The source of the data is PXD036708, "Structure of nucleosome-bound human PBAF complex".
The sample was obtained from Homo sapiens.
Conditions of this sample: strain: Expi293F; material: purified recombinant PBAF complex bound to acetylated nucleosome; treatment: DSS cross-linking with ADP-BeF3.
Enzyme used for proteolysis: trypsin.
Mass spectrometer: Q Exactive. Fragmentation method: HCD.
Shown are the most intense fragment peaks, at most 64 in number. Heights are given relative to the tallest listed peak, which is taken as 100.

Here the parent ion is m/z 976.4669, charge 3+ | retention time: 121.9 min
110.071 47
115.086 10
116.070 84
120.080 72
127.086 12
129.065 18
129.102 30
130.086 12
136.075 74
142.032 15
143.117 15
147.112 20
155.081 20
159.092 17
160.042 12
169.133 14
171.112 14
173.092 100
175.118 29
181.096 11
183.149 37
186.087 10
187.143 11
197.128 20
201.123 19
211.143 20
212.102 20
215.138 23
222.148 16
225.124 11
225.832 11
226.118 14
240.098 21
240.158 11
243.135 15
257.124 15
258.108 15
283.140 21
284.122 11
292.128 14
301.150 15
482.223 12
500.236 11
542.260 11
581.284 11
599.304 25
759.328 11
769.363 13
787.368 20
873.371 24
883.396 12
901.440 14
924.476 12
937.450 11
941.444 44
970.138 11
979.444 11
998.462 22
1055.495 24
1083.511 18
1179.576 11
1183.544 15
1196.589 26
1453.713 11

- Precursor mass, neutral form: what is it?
  M = (m/z − 1.00728) × 3 = 2926.379 Da.

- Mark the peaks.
  y1 (116.070), y2 (173.092), y3 (301.150), y9 (787.368), y11 (941.444), y12 (998.462), y13 (1055.495), y15 (1183.544), b2 (243.135), b4 (500.236), b5 (599.304), b6 (759.328), b7 (873.371), b9 (1083.511), b10 (1196.589), b13 (1453.713), y2-H2O (155.081), y3-H2O (283.140), y3-NH3 (284.122), b2-H2O (225.124), b4-H2O (482.223), b5-H2O (581.284), b10-NH3 (1179.576), a2 (215.138), int(GA) (129.065), int(GL-CO) (143.117), int(GL) (171.112), int(PI-CO) (183.149), int(QG) (186.087), int(IS) (201.123), int(PI) (211.143), int(NP) (212.102), int(EQ-H2O) (240.098), int(QGA) (257.124), int(EQ) (258.108), int(YQ) (292.128), imm F (120.080), imm Y (136.075)

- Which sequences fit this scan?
  ELEQVC[Carbamidomethyl]NPIISGLYQGAGGPGPGGFGAQGP
Match confidence: near certain
Other contenders: nothing close

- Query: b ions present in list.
  b2, b4, b5, b6, b7, b9, b10 and b13.

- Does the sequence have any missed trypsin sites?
  It has none.

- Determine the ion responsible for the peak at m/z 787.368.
  The peak at m/z 787.368 is y9: the last 9 residues (PGGFGAQGP), charge 1+.

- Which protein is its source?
  Heat shock 70 kDa protein 1A (HSPA1A, P0DMV8), residues 598 to 627.